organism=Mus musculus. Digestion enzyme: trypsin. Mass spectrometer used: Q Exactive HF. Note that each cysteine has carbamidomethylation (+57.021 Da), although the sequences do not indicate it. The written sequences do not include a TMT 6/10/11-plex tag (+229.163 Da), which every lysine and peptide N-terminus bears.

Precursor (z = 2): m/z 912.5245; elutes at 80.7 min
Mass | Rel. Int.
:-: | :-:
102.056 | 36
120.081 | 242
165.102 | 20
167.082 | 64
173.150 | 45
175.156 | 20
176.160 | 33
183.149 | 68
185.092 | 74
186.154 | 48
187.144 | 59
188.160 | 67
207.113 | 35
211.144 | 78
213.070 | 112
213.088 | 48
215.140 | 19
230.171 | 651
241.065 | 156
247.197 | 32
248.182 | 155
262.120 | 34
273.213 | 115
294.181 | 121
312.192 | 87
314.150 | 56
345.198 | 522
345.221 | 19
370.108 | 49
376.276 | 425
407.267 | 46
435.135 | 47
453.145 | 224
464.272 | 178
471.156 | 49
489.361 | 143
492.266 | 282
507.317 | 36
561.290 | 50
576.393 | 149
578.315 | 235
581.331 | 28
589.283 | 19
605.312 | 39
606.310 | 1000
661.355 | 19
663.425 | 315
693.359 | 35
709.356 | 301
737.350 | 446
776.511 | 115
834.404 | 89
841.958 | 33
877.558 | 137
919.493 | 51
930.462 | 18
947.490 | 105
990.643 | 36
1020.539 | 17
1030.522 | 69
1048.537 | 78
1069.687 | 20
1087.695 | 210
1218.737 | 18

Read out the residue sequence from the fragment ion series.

The precursor ion at m/z 912.5245 carries charge 2+, so its neutral mass is 1823.034 Da.

y series read C-terminus first; origin at water plus a proton (19.018):
y1 376.276: +357.258 = K(+229.16)
y2 489.361: +113.085 = L/I
y3 576.393: +87.032 = S
y4 663.425: +87.032 = S
y5 776.511: +113.086 = L/I
y6 877.558: +101.047 = T
y7 990.643: +113.085 = L/I
y8 1087.695: +97.052 = P
y9 1218.737: +131.042 = M
What is left from the last y ion to MH+: 605.30 = a stretch that the mass alone does not identify

b series from the N-terminal end, starting value H+ (1.007):
b1 345.198: +344.191 = D with the terminal +229.16
b2 492.266: +147.068 = F
b3 606.310: +114.044 = N
b4 737.350: +131.040 = M
b5 834.404: +97.054 = P
b6 947.490: +113.086 = L/I
b7 1048.537: +101.047 = T

Answer: the peptide is DFNMPLTISSLK, with calculated mass 1823.027 Da. These steps cannot tell L from I.

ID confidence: 0.99
Assigned peaks:
376.28 → y(1)
489.36 → y(2)
576.39 → y(3)
663.43 → y(4)
776.51 → y(5)
877.56 → y(6)
990.64 → y(7)
1087.70 → y(8)
1218.74 → y(9)
345.20 → b(1)
492.27 → b(2)
606.31 → b(3)
737.35 → b(4)
834.40 → b(5)
947.49 → b(6)
1048.54 → b(7)
1069.69 → y(8)-H2O
589.28 → b(3)-NH3
930.46 → b(6)-NH3
1030.52 → b(7)-H2O
464.27 → a(2)
578.32 → a(3)
709.36 → a(4)
919.49 → a(6)
1020.54 → a(7)
183.15 → internal PL-CO
187.14 → internal LT-CO
211.14 → internal PL
215.14 → internal LT
262.12 → internal FN
294.18 → internal PLT-H2O
312.19 → internal PLT
120.08 → F immonium
230.17 → whole tag